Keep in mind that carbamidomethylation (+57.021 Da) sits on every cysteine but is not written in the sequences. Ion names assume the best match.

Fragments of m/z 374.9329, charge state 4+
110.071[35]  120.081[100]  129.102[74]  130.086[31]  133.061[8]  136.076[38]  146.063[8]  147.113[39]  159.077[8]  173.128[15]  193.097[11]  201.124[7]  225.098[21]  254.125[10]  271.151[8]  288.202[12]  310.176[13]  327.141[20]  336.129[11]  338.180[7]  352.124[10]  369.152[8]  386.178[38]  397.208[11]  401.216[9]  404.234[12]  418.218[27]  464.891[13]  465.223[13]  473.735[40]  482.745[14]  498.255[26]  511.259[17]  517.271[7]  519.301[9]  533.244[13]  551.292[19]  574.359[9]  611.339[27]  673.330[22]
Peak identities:
m/z 110.071: imm H
m/z 120.081: imm F
m/z 129.102: y1-H2O
m/z 130.086: y1-NH3
m/z 136.076: imm Y
m/z 147.113: y1
m/z 225.098: internal SH
m/z 254.125: b2-NH3
m/z 271.151: b2
m/z 310.176: y2
m/z 338.180: internal SHI
m/z 369.152: b3-NH3
m/z 386.178: b3
m/z 397.208: y3
m/z 418.218: y7^2+
m/z 473.735: y8-H2O^2+
m/z 482.745: y8^2+
m/z 498.255: y4
m/z 533.244: b4
m/z 611.339: y5
Proposed peptide: NRDFESHITSYK, 99%
PTMs: none
Monoisotopic mass: 1495.7056 Da
Bonds covered: 9 of 11
Residues whose order the peaks leave open: N1-R2, S6-H7

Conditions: The sample was obtained from Homo sapiens. Sample details: run type: fraction series; strain: Hep3B; material: cells; health: hepatocellular carcinoma; method: Q Exactive, data-dependent LC-MS/MS; fraction: fraction 24. Note that fragmentation was by HCD.